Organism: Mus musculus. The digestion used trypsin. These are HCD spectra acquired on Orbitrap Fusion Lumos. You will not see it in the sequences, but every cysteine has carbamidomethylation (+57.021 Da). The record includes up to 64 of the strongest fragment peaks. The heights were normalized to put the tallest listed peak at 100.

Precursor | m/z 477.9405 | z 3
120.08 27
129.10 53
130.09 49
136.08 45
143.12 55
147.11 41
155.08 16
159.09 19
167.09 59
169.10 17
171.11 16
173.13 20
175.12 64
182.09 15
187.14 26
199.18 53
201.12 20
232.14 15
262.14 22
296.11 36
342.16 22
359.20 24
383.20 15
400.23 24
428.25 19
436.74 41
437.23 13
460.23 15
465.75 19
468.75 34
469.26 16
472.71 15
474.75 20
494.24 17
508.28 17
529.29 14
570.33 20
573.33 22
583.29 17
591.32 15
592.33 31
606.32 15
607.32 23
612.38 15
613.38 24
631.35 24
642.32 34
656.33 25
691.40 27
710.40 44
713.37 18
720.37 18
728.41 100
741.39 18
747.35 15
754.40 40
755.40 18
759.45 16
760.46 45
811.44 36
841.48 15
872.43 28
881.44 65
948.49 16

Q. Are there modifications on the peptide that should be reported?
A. No, nothing to report.

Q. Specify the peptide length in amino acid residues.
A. Residues: 13.

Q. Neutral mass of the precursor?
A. Computed: 1430.800 Da. Method: (m/z − 1.00728) × 3.

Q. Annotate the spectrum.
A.
143.12  a2
171.11  b2
175.12  y1
359.20  y3
465.75  y8-H2O++
474.75  y8++
573.33  y5
631.35  y11++
710.40  y6
811.44  y7
841.48  b8-H2O
948.49  y8

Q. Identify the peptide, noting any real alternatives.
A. AVSLLHTHTIPSR
Match confidence: 99%

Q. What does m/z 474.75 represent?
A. The signal at m/z 474.75 is annotated y8++: the last 8 residues (HTHTIPSR), charge 2+.

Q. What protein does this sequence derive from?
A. Stalled ribosome sensor GCN1 (Gcn1, E9PVA8), residues 950 to 962.

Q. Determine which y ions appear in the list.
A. y1, y3, y5, y6, y7, y8 and y11.

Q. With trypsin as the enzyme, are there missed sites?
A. No.